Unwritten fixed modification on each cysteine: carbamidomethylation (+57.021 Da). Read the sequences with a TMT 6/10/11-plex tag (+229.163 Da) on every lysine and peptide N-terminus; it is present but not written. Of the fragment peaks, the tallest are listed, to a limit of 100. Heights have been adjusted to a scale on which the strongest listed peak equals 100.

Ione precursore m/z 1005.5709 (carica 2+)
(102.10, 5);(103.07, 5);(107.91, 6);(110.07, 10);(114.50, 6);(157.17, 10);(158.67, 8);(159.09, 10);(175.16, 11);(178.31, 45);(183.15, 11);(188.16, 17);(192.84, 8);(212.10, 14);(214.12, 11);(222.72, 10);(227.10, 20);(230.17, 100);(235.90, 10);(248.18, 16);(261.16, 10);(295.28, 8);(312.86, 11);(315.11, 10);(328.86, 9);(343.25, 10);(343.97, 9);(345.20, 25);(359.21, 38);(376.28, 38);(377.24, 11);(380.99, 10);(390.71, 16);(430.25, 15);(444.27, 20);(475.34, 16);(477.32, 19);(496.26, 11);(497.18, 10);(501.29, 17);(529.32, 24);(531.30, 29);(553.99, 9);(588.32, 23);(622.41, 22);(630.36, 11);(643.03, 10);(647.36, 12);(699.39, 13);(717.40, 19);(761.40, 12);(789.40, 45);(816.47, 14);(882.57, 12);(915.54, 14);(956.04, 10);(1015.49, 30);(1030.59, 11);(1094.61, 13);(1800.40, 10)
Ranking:
  EAASSNPEIFLFVK [near certain, 99%]
PTMs: only the fixed ones; Elemental formula: C88[13C]8H150N18[15N]2O26; Calculated mass: 2009.1239 Da; Precursor mass error: +1.7 ppm; Protein match: Chloride intracellular channel protein (Clic5, A0A668KLB7); Species: Mus musculus; Observed mass: 2009.127 Da; Order not shown by the fragments: S5-N6, P7-E8, F10-L11
Assigned peaks: 230.17 (tag ion), 359.21 (b1), 376.28 (y1), 430.25 (b2), 475.34 (y2), 501.29 (b3), 588.32 (b4), 622.41 (y3), 761.40 (a6), 789.40 (b6), 882.57 (y5), 1015.49 (b8)

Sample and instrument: organism=Mus musculus. Sample conditions: material: jejunal tissue. The sample was digested using trypsin. The fragmentation method was HCD, and the measurements were made on Orbitrap Fusion Lumos.